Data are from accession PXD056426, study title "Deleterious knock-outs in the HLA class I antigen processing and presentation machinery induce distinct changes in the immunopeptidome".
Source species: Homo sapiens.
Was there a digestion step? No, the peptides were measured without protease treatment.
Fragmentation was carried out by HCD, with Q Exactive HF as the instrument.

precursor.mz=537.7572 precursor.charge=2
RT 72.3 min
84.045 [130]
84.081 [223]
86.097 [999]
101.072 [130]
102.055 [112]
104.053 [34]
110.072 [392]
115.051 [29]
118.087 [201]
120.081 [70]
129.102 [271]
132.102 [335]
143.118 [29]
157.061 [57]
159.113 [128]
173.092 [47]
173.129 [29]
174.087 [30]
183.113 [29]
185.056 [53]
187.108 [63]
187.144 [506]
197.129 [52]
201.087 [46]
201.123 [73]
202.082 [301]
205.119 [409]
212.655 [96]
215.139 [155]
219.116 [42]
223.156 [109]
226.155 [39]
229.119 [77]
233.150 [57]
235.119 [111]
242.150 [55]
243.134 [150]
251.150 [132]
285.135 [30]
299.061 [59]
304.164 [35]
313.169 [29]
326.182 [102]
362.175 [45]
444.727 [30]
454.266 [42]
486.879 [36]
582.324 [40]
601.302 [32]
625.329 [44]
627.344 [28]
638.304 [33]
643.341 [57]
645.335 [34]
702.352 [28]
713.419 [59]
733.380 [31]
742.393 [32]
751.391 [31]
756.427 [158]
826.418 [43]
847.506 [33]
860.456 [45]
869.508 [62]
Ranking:
1. SNMPHFQTL, probability 0.95
Mods: none
Precursor mass error: +3.2 ppm
Matched intensity: 39%
Organism: Homo sapiens
Order not fixed by the main ion series: S1-N2, H5-Q7
Assigned peaks:
| m/z | ion |
|---|---|
| 86.097 | Imm-L/I |
| 110.072 | Imm-H |
| 132.102 | y1 |
| 202.082 | b2 |
| 215.139 | y2-18 |
| 84.045 | Imm-Q-17 |
| 101.072 | Imm-Q |
| 120.081 | Imm-F |
| 233.150 | y2 |
| 185.056 | b2-17 |
| 104.053 | Imm-M |
| 645.335 | y5 |
| 742.393 | y6 |
| 174.087 | a2 |
Looks chimeric with: TIM[+15.9949]PKDIQL [z=2] - b3 362.175, b6 702.352, y6 713.419, y7 860.456